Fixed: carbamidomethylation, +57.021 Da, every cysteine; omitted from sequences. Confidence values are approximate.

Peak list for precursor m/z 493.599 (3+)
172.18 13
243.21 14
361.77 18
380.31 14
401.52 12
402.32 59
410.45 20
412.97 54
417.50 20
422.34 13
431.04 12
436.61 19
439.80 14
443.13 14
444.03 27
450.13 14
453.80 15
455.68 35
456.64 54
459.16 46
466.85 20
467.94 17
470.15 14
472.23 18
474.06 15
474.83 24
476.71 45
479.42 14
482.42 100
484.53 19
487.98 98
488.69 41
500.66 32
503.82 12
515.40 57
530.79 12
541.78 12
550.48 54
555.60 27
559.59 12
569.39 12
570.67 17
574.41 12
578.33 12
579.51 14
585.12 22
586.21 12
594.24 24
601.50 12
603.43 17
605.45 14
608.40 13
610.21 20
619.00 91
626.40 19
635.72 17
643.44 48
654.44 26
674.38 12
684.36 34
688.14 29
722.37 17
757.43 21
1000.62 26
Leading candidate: NGAHVDKNQINIR, probability 0.99
Chemical formula: C61H103N23O20 | Bonds covered: 10 of 12 | Protein: Myosin-binding protein C, slow-type isoform X1 (MYBPC1, A0A6J0U5T7) | Neutral mass: 1477.775 Da | Stretches of unproven order: N11-R13
Fragment ions:
172.18 13 b2
243.21 14 b3
361.77 18 b7^2
380.31 14 b4
401.52 12 ?
402.32 59 y3
410.45 20 ?
412.97 54 y10^3
417.50 20 ?
422.34 13 ?
431.04 12 ?
436.61 19 ?
439.80 14 ?
443.13 14 ?
444.03 27 ?
450.13 14 ?
453.80 15 ?
455.68 35 y12^3
456.64 54 ?
459.16 46 ?
466.85 20 ?
467.94 17 ?
470.15 14 ?
472.23 18 ?
474.06 15 ?
474.83 24 ?
476.71 45 ?
479.42 14 b5
482.42 100 ?
484.53 19 ?
487.98 98 p-H2O^3
488.69 41 ?
500.66 32 y8^2
503.82 12 ?
515.40 57 y4
530.79 12 ?
541.78 12 ?
550.48 54 y9^2
555.60 27 ?
559.59 12 ?
569.39 12 ?
570.67 17 ?
574.41 12 ?
578.33 12 ?
579.51 14 ?
585.12 22 ?
586.21 12 ?
594.24 24 b6
601.50 12 ?
603.43 17 ?
605.45 14 ?
608.40 13 ?
610.21 20 ?
619.00 91 y10^2
626.40 19 y5-NH3
635.72 17 ?
643.44 48 y5
654.44 26 y11^2
674.38 12 ?
684.36 34 ?
688.14 29 ?
722.37 17 b7
757.43 21 y6
1000.62 26 y8

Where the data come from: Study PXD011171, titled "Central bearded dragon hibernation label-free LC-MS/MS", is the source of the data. The sample was obtained from Pogona vitticeps. Digestion enzyme: trypsin. These spectra were measured on Orbitrap Fusion Lumos. The fragment scans are low resolution (about ±0.5 m/z).